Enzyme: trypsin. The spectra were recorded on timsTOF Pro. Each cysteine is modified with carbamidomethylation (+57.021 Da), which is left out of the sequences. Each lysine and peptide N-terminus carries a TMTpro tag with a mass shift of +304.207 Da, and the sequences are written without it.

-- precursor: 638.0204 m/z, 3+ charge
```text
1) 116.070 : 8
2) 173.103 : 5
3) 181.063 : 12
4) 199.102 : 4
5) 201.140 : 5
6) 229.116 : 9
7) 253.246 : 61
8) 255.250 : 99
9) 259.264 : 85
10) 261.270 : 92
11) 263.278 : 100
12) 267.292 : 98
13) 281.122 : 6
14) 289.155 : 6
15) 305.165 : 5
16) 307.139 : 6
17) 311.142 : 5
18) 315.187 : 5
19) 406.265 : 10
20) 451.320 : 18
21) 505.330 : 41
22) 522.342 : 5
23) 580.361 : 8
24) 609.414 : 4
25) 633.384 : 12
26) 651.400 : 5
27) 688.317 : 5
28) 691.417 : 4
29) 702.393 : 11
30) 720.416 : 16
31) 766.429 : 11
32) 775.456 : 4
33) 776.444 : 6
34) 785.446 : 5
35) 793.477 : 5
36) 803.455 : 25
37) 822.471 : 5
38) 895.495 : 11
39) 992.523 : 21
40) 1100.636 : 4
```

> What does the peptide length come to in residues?
Length: 12 residues.

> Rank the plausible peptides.
TVQSTVPEDAEK
Assignment confidence: 99%

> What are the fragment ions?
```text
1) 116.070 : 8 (unknown)
2) 173.103 : 5 (unknown)
3) 181.063 : 12 (unknown)
4) 199.102 : 4 (unknown)
5) 201.140 : 5 (unknown)
6) 229.116 : 9 (unknown)
7) 253.246 : 61 (unknown)
8) 255.250 : 99 (unknown)
9) 259.264 : 85 (unknown)
10) 261.270 : 92 (unknown)
11) 263.278 : 100 (unknown)
12) 267.292 : 98 (unknown)
13) 281.122 : 6 (unknown)
14) 289.155 : 6 (unknown)
15) 305.165 : 5 (unknown)
16) 307.139 : 6 (unknown)
17) 311.142 : 5 (unknown)
18) 315.187 : 5 (unknown)
19) 406.265 : 10 (b1)
20) 451.320 : 18 (y1)
21) 505.330 : 41 (b2)
22) 522.342 : 5 (unknown)
23) 580.361 : 8 (y2)
24) 609.414 : 4 (unknown)
25) 633.384 : 12 (b3)
26) 651.400 : 5 (y3)
27) 688.317 : 5 (unknown)
28) 691.417 : 4 (unknown)
29) 702.393 : 11 (unknown)
30) 720.416 : 16 (b4)
31) 766.429 : 11 (y4)
32) 775.456 : 4 (unknown)
33) 776.444 : 6 (unknown)
34) 785.446 : 5 (unknown)
35) 793.477 : 5 (unknown)
36) 803.455 : 25 (b5-18)
37) 822.471 : 5 (unknown)
38) 895.495 : 11 (unknown)
39) 992.523 : 21 (y6)
40) 1100.636 : 4 (unknown)
```

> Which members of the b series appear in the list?
b1, b2, b3 and b4.

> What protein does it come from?
Dedicator of cytokinesis protein 11 isoform X2 (Dock11, A0A9J7GLG5), residues 83 to 94.